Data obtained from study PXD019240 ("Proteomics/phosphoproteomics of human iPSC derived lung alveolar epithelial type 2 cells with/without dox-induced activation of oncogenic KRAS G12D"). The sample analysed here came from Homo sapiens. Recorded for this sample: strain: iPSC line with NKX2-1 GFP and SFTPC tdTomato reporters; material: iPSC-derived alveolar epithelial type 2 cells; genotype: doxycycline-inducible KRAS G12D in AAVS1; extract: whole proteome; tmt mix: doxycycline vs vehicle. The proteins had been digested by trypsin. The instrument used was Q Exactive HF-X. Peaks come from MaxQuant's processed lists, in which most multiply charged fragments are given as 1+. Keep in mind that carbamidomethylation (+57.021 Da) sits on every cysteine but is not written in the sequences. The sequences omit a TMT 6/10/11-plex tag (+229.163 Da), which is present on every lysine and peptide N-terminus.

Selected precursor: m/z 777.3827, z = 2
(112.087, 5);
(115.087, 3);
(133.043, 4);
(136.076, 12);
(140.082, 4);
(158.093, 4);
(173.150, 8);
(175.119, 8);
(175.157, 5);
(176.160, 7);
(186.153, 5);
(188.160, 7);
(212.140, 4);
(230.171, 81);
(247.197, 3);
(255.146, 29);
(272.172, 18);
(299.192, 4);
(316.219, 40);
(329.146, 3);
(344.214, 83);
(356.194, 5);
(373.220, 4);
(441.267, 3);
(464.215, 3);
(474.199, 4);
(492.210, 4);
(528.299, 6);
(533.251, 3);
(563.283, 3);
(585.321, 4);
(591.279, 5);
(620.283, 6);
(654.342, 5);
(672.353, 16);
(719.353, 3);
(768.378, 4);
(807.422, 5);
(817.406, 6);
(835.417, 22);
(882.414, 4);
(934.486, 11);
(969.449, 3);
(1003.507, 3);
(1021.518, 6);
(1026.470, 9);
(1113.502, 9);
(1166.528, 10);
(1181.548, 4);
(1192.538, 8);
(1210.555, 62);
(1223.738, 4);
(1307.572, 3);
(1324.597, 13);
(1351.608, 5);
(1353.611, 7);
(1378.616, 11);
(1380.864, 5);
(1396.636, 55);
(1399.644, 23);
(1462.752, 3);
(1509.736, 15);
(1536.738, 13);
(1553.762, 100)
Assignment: NPSGSYVSCTPR
Assignment confidence: 99%
Mods: only the fixed ones
Monoisotopic mass: 1552.7507 Da
Precursor mass error: +0.1 ppm
Explained intensity: 73%
Cleavages seen: 11 of 11
From protein: Disintegrin and metalloproteinase domain-containing protein 15 (ADAM15, Q13444)
Taxon: Homo sapiens
Observed mass: 1552.751 Da
Residues whose order the peaks leave open: none
Marked peaks: {"y1 +R": 175.119, "y2 +P": 272.172, "y3 +T": 373.220, "y4 +C": 533.251, "y5 +S": 620.283, "y6 +V": 719.353, "y7 +Y": 882.414, "y8 +S": 969.449, "y9 +G": 1026.470, "y10 +S": 1113.502, "y11 +P": 1210.555, "b1 +N": 344.214, "b2 +P": 441.267, "b3 +S": 528.299, "b4 +G": 585.321, "b5 +S": 672.353, "b6 +Y": 835.417, "b7 +V": 934.486, "b8 +S": 1021.518, "b9 +C": 1181.548, "y1-NH3": 158.093, "y2-NH3": 255.146, "y3-NH3": 356.194, "y11-H2O": 1192.538, "b5-H2O": 654.342, "b6-H2O": 817.406, "b8-H2O": 1003.507, "a1": 316.219, "a6": 807.422, "prec-H2O^2+": 768.378, "prec": 1553.762, "int PSGS": 329.146, "int PSGSY": 492.210, "int PSGSYV": 591.279, "imm R-NH3": 112.087, "imm C(cam)": 133.043, "imm Y": 136.076, "cleaved tag": 230.171}